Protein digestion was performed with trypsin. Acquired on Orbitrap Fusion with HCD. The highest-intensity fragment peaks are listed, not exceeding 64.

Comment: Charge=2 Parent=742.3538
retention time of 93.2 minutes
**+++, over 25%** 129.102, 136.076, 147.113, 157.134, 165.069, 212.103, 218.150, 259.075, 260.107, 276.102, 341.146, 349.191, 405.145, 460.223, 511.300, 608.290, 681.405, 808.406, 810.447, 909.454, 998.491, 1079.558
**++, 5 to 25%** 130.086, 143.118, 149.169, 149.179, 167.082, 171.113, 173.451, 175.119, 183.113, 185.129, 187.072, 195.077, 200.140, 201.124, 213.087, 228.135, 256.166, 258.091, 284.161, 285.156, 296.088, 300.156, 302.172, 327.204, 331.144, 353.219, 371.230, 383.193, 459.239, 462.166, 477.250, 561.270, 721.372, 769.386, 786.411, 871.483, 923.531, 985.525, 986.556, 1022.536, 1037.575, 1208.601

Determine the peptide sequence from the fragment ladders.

Precursor neutral mass is 1482.693 Da (m/z 742.3538, charge state 2+).

y series | from C-terminus | start H2O + H+ (19.018):
y1 147.113: +128.095 = K
y2 218.150: +71.037 = A
y3 349.191: +131.041 = M
y4 477.250: +128.059 = Q
y5 608.290: +131.040 = M
y6 721.372: +113.082 = L/I
y7 808.406: +87.034 = S
y8 909.454: +101.048 = T
y9 1022.536: +113.082 = L/I
y10 1079.558: +57.022 = G
y11 1208.601: +129.043 = E
Difference between MH+ and the last y ion: 275.10 = perhaps M(+15.99) + Q (order unknown)

b ions, from the N-terminus, starting at a proton (1.007):
b2 276.102: +275.095 = perhaps M(+15.99) + Q (order unknown)
b3 405.145: +129.043 = E
b4 462.166: +57.021 = G

The steps fix (275.095 Da)EGLTSLMQMAK, where a mass stands for residues that they leave open. Any L could be I.

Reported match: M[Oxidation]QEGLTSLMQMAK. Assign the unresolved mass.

M[Oxidation]Q weighs 275.094, for the gap of 275.095.
Whole peptide: calculated 1482.688 Da, measured 1482.693.

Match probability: 99%
Peak assignments: 276.102 b2, 909.454 y8, 608.290 y5, 259.075 b2-NH3, 349.191 y3, 129.102 y1-H2O, 1079.558 y10, 212.103 b2-CH4SO, 218.150 y2, 808.406 y7, 460.223 y4-NH3, 405.145 b3, 147.113 y1, 341.146 b3-CH4SO, 477.250 y4, 1208.601 y11, 721.372 y6, 130.086 y1-NH3, 284.161 LTS-H2O internal, 462.166 b4, 459.239 y4-H2O, 200.140 y2-H2O, 201.124 y2-NH3, 1022.536 y9, 302.172 LTS internal, 331.144 QMA internal, 258.091 b2-H2O
Apparently also in the isolation window: LGEFNLEGIPAAPR, 2+, precursor 742.40. Ions: 171.113 b2, 175.119 y1, 300.156 b3, 511.300 y5, 561.270 b5, 681.405 y7, 810.447 y8, 923.531 y9, 1037.575 y10